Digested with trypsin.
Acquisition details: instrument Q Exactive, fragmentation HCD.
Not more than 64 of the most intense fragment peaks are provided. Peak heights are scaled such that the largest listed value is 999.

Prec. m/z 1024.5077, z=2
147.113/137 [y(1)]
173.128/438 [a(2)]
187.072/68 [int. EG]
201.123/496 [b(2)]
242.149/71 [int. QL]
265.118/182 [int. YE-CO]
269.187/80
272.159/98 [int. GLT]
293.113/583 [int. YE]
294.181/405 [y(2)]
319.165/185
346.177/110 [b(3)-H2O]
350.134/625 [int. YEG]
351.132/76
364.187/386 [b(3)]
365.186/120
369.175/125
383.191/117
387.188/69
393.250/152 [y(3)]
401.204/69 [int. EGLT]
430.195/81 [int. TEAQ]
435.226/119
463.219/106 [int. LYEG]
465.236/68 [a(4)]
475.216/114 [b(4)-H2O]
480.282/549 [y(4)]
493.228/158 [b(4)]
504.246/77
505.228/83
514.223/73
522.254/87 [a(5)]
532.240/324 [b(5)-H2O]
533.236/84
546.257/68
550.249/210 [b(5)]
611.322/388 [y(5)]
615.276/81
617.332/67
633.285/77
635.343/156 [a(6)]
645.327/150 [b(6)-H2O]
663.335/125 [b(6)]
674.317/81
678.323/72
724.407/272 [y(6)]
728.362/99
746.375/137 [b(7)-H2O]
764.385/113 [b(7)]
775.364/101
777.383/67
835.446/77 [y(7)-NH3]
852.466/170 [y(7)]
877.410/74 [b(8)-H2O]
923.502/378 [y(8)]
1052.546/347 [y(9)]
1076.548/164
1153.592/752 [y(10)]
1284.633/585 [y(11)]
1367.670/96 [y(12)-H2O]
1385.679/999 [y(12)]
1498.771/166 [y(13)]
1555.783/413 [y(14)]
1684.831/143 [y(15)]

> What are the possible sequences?
SLYEGLTMTEAQLMSVFK [firm, 99%]

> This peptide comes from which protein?
GrpE protein homolog (PSYICH_LOCUS11710, A0A9P0D754), residues 138 to 155.